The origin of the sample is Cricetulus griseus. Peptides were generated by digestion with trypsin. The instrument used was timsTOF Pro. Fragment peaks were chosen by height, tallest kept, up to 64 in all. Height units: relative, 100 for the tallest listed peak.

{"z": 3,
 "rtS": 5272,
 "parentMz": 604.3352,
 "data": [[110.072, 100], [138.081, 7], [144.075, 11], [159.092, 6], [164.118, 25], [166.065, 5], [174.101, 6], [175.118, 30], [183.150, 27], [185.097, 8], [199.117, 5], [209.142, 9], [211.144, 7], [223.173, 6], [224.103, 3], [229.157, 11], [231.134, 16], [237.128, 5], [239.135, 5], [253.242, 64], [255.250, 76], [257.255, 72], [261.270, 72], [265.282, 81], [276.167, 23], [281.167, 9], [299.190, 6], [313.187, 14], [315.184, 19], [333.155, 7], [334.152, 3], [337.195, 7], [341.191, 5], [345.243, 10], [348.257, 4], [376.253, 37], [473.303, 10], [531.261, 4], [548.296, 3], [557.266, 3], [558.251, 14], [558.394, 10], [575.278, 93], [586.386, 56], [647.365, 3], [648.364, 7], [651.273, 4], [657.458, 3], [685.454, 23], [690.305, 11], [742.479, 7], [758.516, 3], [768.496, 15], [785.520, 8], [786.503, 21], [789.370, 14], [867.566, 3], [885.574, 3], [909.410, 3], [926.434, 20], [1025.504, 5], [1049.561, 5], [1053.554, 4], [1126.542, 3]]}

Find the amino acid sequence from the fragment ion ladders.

The precursor appears at m/z 604.3352 with charge 3+; its neutral mass is 1809.984 Da.

y ladder as read from the C-terminus, with water plus a proton (19.018) as the base:
y1 175.118: +156.100 = R
y2 276.167: +101.049 = T
y(n) 575.278: +299.111 = an unread stretch
y(n) 690.305: +115.027 = D
y(n) 789.370: +99.065 = V
y(n) 926.434: +137.064 = H
y(n) 1025.504: +99.070 = V
y(n) 1126.542: +101.038 = T
From the last y ion to the intact peptide (MH+): 684.45 = an unread stretch

b ladder as read from the N-terminus, with a proton (1.007) as the base:
b1 376.253: +375.246 = A with the terminal +304.21
b2 473.303: +97.050 = P
b3 586.386: +113.083 = L/I
b4 685.454: +99.068 = V
b5 786.503: +101.049 = T
b6 885.574: +99.071 = V

Reading, N- to C-terminus: [TMTpro]-APLVTVHVD{299.111}TR (unresolved stretches are given as masses). Read L as L or I.

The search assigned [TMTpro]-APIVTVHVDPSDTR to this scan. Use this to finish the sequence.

PSD weighs 299.112, for the gap of 299.111.
Its calculated mass is 1809.991 Da, and the precursor gives 1809.984.

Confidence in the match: 0.99
Matched peaks: 175.12 y1, 276.17 y2, 575.28 y5, 690.31 y6, 789.37 y7, 926.43 y8, 1025.50 y9, 1126.54 y10, 376.25 b1, 473.30 b2, 586.39 b3, 685.45 b4, 786.50 b5, 885.57 b6, 557.27 y5-H2O, 558.25 y5-NH3, 909.41 y8-NH3, 768.50 b5-H2O, 867.57 b6-H2O, 348.26 a1, 558.39 a3, 657.46 a4, 183.15 internal-PI-CO, 211.14 internal-PI, 110.07 immonium H